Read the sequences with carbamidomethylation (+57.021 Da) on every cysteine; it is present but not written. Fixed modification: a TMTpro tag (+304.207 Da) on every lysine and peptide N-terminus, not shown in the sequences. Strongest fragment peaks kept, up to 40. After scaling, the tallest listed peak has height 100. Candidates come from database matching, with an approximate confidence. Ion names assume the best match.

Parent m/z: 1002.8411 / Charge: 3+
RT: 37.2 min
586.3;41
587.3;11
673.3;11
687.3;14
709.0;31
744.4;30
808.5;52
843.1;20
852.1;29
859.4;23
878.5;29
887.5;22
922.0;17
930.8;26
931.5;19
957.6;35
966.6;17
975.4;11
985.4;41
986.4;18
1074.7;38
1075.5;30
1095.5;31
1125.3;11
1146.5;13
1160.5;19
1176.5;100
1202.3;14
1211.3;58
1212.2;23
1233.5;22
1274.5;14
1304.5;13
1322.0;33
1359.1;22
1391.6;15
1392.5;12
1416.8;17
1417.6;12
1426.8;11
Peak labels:
586.3  y6
687.3  y7 +T
859.4  y9 +TA
1146.5  y12 +ATD
1233.5  y13 +S
1304.5  y14 +A
1391.6  y15 +S
1274.5  b9
673.3  b10(2+) +A
709.0  b11(2+) +A
744.4  b12(2+) +A
808.5  b13(2+) +Q
852.1  b14(2+) +S
887.5  b15(2+) +A
930.8  b16(2+) +S
966.6  b17(2+) +A
1074.7  b19(2+) +TD
1125.3  b20(2+) +T
1160.5  b21(2+) +A
1211.3  b22(2+) +T
1359.1  b26(2+)
843.1  b14-H2O(2+)
878.5  b15-H2O(2+)
922.0  b16-H2O(2+)
957.6  b17-H2O(2+)
1202.3  b22-H2O(2+)
1416.8  b11 or b27(2+)
1392.5  y15 13C
First choice: LRAPEQSSTAAAQSASATDTATPGAADR
ID confidence: near certain
Modified residues: only the fixed ones | Formula: C116[13C]7H205N37[15N]2O48 | Explained intensity: 66% | Bond coverage: 14 of 27 | Species: Homo sapiens | Order not fixed by the main ion series: L1-T9, T18-D19, P23-A26, D27-R28

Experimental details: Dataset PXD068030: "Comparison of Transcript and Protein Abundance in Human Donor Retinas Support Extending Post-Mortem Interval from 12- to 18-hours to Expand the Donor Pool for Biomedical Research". Source species: Homo sapiens. Experimental condition: material: retina (macular punch inferior to fovea); mixed in multiplex: post-mortem interval 12 h and 18 h, 7 donors; fraction: high pH fraction 20% acetonitrile. Peptides were produced with trypsin as the protease. The instrument in this experiment was Orbitrap Eclipse; ions were fragmented by CID. Fragment masses are of low resolution, good to about 0.5 m/z.